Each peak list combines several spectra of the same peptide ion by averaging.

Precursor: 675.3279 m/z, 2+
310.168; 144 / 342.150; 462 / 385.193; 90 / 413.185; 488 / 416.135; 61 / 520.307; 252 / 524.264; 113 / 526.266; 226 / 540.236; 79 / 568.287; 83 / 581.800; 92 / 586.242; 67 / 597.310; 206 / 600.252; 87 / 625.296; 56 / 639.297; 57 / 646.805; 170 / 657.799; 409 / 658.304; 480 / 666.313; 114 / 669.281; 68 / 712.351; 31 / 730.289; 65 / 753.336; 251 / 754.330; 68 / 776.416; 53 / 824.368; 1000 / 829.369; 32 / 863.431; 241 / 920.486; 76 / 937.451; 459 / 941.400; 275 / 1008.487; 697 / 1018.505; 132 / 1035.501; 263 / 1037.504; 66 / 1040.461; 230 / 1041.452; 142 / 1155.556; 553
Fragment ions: y2+ at 310.17; y4+ at 524.26; y5+ at 639.30; y6+ at 753.34; y7+ at 824.37; y8+ at 937.45; y9+ at 1008.49; y10+ at 1155.56; y11++ at 646.81; b3+ at 342.15; b4+ at 413.19; b5+ at 526.27; b6+ at 597.31; b9+ at 941.40; b10+ at 1040.46; a4+ at 385.19; prec-H2O++ at 666.31; internal ANDD at 416.14; y6+ M+1 at 754.33; b10+ M+1 at 1041.45
Top hit: GHFAIANDDVYK
Est. probability: 0.99
PTMs: none
Molecular formula: C61H88N16O19
Monoisotopic mass: 1348.6412 Da
Share of listed intensity explained: 69%

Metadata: The sample was prepared from Zea mays. Fragmented by CID.